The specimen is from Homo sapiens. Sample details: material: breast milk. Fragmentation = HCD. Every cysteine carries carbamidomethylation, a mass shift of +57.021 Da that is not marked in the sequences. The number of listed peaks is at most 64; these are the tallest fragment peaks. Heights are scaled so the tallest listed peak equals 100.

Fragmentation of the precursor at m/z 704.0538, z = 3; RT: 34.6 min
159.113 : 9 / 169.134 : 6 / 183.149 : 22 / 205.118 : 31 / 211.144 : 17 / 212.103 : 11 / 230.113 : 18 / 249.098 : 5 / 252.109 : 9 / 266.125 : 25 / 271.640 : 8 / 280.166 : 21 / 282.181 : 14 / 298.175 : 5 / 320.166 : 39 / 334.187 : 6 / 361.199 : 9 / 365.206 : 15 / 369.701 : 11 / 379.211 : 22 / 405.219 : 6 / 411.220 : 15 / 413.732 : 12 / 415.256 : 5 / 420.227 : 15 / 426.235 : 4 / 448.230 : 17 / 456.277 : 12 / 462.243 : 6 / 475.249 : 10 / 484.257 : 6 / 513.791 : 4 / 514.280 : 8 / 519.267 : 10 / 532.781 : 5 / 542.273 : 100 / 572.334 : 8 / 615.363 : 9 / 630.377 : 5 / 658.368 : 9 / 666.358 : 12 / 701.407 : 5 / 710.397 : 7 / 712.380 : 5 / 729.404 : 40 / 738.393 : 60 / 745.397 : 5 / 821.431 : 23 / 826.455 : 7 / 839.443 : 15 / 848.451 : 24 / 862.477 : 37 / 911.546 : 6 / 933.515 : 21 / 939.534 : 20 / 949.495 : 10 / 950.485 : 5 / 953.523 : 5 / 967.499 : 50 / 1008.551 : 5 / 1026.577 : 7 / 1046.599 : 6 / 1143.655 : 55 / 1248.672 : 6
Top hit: HQIYPVTQPLAPVHNPISV (prob. 99%)
Calculated monoisotopic mass: 2109.1371 Da
Source protein: Beta-casein (CSN2, P05814)
Position in protein: 208-226
Taxon: Homo sapiens
Measured neutral mass: 2109.140 Da
Residues whose order the peaks leave open: P12-V13, H14-N15, P16-I17, S18-V19
Fragment annotation: 183.15 = int(PL-CO), 205.12 = y2, 211.14 = int(PL), 212.10 = int(NP), 230.11 = int(TQ), 249.10 = b2-NH3, 252.11 = int(HN), 266.13 = b2, 271.64 = b4++, 280.17 = int(PVT-H2O), 282.18 = int(PLA), 298.18 = int(PVT), 320.17 = b5++, 334.19 = int(PVH), 361.20 = b3-H2O, 369.70 = b6++, 379.21 = b3, 411.22 = b7-H2O++, 415.26 = y4, 420.23 = b7++, 426.24 = int(PVTQ), 448.23 = int(PVHN), 462.24 = int(HNPI), 475.25 = b8-H2O++, 484.26 = b8++, 514.28 = a4, 532.78 = b9++, 542.27 = b4, 572.33 = y11++, 615.36 = int(PLAPVH), 658.37 = y18+++, 666.36 = y6, 710.40 = a6, 738.39 = b6, 821.43 = b7-H2O, 839.44 = b7, 848.45 = b15++, 862.48 = y8, 933.52 = y9, 949.50 = b8-H2O, 953.52 = b17++, 967.50 = b8, 1046.60 = y10, 1143.66 = y11, 1248.67 = b11